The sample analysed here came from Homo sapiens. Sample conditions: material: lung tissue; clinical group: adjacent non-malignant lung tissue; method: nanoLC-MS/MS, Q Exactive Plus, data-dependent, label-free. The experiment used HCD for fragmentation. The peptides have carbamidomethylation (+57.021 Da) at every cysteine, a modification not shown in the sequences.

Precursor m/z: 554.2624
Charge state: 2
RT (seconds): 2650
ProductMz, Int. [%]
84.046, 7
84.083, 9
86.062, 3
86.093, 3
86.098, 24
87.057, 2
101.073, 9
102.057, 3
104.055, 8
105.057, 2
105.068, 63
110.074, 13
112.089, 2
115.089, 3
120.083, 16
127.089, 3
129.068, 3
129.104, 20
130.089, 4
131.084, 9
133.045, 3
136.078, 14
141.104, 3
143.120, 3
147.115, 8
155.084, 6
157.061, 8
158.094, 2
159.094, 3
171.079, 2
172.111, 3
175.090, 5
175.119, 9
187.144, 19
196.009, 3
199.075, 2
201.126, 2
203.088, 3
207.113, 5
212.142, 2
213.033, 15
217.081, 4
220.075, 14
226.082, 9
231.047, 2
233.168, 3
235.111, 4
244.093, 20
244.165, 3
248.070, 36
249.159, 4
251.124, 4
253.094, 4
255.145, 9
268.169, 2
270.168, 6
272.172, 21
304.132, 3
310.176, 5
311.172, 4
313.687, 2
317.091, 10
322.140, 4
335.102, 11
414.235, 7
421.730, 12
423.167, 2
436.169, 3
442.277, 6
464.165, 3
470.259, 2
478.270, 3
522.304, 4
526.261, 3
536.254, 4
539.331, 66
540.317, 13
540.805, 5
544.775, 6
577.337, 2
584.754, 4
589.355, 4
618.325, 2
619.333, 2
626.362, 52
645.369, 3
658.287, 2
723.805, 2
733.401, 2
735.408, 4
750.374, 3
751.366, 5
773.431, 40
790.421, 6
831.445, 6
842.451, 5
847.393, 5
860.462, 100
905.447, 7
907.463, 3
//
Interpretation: SCSFSPGLPR
Est. probability: 90%
PTMs: only the fixed ones; Theoretical neutral mass: 1106.5179 Da; Precursor error: -6.9 ppm; Bond coverage: 7 of 9; Source protein: Advanced glycosylation end product-specific receptor (AGER, Q15109); Organism: Homo sapiens; Order not fixed by the main ion series: S1-C2, G7-L8
Assigned peaks: imm(L/I) (86.098), imm(F) (120.083), y1-NH3 (158.094), y1 (175.119), a2 (220.075), b2 (248.070), y2-NH3 (255.145), y5^2+ (270.168), y2 (272.172), y6^2+ (313.687), b3-H2O (317.091), internal-SFS (322.140), b3 (335.102), y8-H2O^2+ (421.730), y4 (442.277), b4-H2O (464.165), y5-NH3 (522.304), y5 (539.331), y6 (626.362), y7 (773.431), y8-H2O (842.451), y8 (860.462)